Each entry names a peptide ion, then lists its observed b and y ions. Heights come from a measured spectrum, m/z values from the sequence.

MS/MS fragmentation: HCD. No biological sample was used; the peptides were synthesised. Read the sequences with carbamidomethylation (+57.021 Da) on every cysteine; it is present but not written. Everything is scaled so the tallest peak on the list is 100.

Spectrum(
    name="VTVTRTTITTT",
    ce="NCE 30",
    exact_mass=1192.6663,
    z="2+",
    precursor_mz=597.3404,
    mz=np.array([120.0655,201.1234,221.1132,322.1609,329.6978,436.7636,658.3882,872.5200,973.5677,1074.6154]),
    intensity=np.array([39,7,85,11,9,15,24,89,100,22]),
    ann=["y1","b2","y2","y3","b6(2+)","b8(2+)","b6","b8","b9","b10"]
)

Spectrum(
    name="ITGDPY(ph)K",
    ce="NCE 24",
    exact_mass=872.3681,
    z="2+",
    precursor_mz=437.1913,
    mz=np.array([215.1390,380.6493,387.1874,390.1425,487.1952,602.2222,659.2437,760.2913]),
    intensity=np.array([40,9,5,1,50,5,100,81]),
    ann=["b2","y6(2+)","b4","y2","y3","y4","y5","y6"]
)

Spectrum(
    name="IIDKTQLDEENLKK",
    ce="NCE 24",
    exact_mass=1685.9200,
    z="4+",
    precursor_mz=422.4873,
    mz=np.array([147.1128,227.1754,251.6710,275.2078,316.1923,350.2054,380.7136,388.2918,438.2271,449.2489,487.5912,494.7691,502.3347,525.2859,558.7984,609.3223,631.3774,673.3698,699.4036,730.8832,760.4199,875.4469,988.5309]),
    intensity=np.array([6,8,2,4,2,1,9,3,7,10,100,6,7,92,2,19,7,14,2,40,9,10,4]),
    ann=["y1","b2","y4(2+)","y2","y5(2+)","b6(2+)","y6(2+)","y3","y7(2+)","y11(3+)","y12(3+)","y8(2+)","y4","y13(3+)","y9(2+)","y10(2+)","y5","y11(2+)","b6","y12(2+)","y6","y7","y8"]
)

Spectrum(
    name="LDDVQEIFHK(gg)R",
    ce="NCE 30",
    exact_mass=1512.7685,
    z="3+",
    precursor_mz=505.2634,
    mz=np.array([175.1190,229.1183,277.6615,344.1452,351.1957,407.7378,417.2568,472.2591,536.2883,554.3157,585.8226,643.3360,700.3148,700.8495,814.4683,943.5108,1071.5695]),
    intensity=np.array([9,17,2,12,4,2,10,4,20,20,25,53,4,100,20,21,11]),
    ann=["y1","b2","y3(2+)","b3","y4(2+)","y5(2+)","y2","y6(2+)","y7(2+)","y3","y8(2+)","y9(2+)","b6","y10(2+)","y5","y6","y7"]
)

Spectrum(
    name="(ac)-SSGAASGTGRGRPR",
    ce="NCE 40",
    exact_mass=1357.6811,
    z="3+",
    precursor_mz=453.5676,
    mz=np.array([175.1190,272.1717,274.1034,345.1405,349.7121,400.2359,428.7466,472.2627,485.2943,507.7812,543.2997,571.8105,615.3265]),
    intensity=np.array([22,35,33,10,2,4,20,78,6,100,53,85,31]),
    ann=["y1","y2","b3","b4","y6(2+)","y7(2+)","y8(2+)","y9(2+)","y4","y10(2+)","y11(2+)","y12(2+)","y13(2+)"]
)

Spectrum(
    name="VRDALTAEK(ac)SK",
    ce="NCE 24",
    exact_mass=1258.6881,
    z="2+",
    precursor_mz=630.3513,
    mz=np.array([147.1128,234.1448,256.1768,371.2037,404.2504,513.7825,533.2930,555.3250,557.2986,604.3301,656.3726,705.3777,727.4097,818.4618,856.4523,889.4989,1004.5259,1026.5579,1113.5898]),
    intensity=np.array([45,88,20,24,72,9,11,34,8,25,8,26,26,8,97,30,34,100,75]),
    ann=["y1","y2","b2","b3","y3","b9(2+)","y4","b5","b10(2+)","y5","b6","y6","b7","y7","b8","y8","y9","b9","b10"]
)

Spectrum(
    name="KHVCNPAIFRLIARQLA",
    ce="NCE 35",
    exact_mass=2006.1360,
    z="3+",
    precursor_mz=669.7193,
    mz=np.array([203.1390,266.1612,365.2296,404.2001,487.2987,544.3404,558.3358,600.8824,612.3270,639.3032,671.4199,684.9274,741.9488,784.5040,807.3930,821.9641,871.4984,920.4771,940.0278]),
    intensity=np.array([2,15,8,2,1,1,3,1,1,1,3,16,12,4,2,83,100,2,20]),
    ann=["y2","b2","b3","b7(2+)","y4","y9(2+)","y5","y10(2+)","b10(2+)","b5","y6","y12(2+)","y13(2+)","y7","b7","y14(2+)","y15(2+)","b8","y16(2+)"]
)

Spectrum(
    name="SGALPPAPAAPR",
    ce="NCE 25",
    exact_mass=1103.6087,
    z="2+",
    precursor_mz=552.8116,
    mz=np.array([216.0979,329.1819,340.1979,388.7243,426.2347,445.2664,511.2987,594.3246,679.3886,776.4413]),
    intensity=np.array([23,10,2,100,3,2,3,1,11,56]),
    ann=["b3","b4","y7(2+)","y8(2+)","b5","y9(2+)","y5","b7","y7","y8"]
)

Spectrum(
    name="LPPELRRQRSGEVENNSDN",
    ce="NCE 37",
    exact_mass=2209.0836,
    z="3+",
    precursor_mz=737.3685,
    mz=np.array([133.0608,211.1441,248.0877,335.1198,437.2395,573.8464,710.3944,824.4499,881.4714,887.4330,938.4929,1000.4807]),
    intensity=np.array([100,39,33,8,7,8,28,31,54,11,46,27]),
    ann=["y1","b2","y2","y3","b4","b9(2+)","b12(2+)","b14(2+)","b15(2+)","y15(2+)","b16(2+)","y17(2+)"]
)

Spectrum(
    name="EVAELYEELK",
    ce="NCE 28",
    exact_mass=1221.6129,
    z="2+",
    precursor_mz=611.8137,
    mz=np.array([147.1128,229.1183,260.1969,300.1554,341.1763,389.2395,397.7184,429.1980,462.2397,497.7582,518.2820,542.2820,681.3454,794.4294,923.4720,994.5092,1093.5775]),
    intensity=np.array([10,37,14,9,3,13,4,7,2,6,29,2,92,89,39,100,2]),
    ann=["y1","b2","y2","b3","y5(2+)","y3","y6(2+)","b4","y7(2+)","y8(2+)","y4","b5","y5","y6","y7","y8","y9"]
)

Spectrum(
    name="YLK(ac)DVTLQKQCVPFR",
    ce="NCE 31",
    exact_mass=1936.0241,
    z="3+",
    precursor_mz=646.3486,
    mz=np.array([175.1190,277.1547,322.1874,403.7025,419.2401,447.2602,467.7500,518.3085,531.7793,562.2872,588.3214,638.8452,661.3555,678.3392,688.3794,745.8928,762.4033,806.3978,830.9456,875.4873,887.4876,934.4927,1062.5513,1175.6354,1276.6831,1375.7515,1490.7784]),
    intensity=np.array([12,16,1,1,64,21,15,12,6,9,11,33,2,37,29,63,4,48,100,2,22,41,28,15,13,2,2]),
    ann=["y1","b2","y2","y6(2+)","y3","b3","y7(2+)","y4","y8(2+)","b4","y9(2+)","y10(2+)","b5","y5","y11(2+)","y12(2+)","b6","y6","y13(2+)","b7","y14(2+)","y7","y8","y9","y10","y11","y12"]
)

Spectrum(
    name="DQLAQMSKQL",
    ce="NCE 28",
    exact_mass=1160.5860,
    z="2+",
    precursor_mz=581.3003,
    mz=np.array([132.1019,244.0928,260.1605,357.1768,388.2554,428.2140,451.7237,475.2875,515.7529,523.7868,556.2725,606.3279,734.3865,774.3451,805.4236,918.5077,1030.4987]),
    intensity=np.array([22,100,10,32,8,13,3,12,9,5,7,15,15,5,37,21,8]),
    ann=["y1","b2","y2","b3","y3","b4","b8(2+)","y4","b9(2+)","y9(2+)","b5","y5","y6","b7","y7","y8","b9"]
)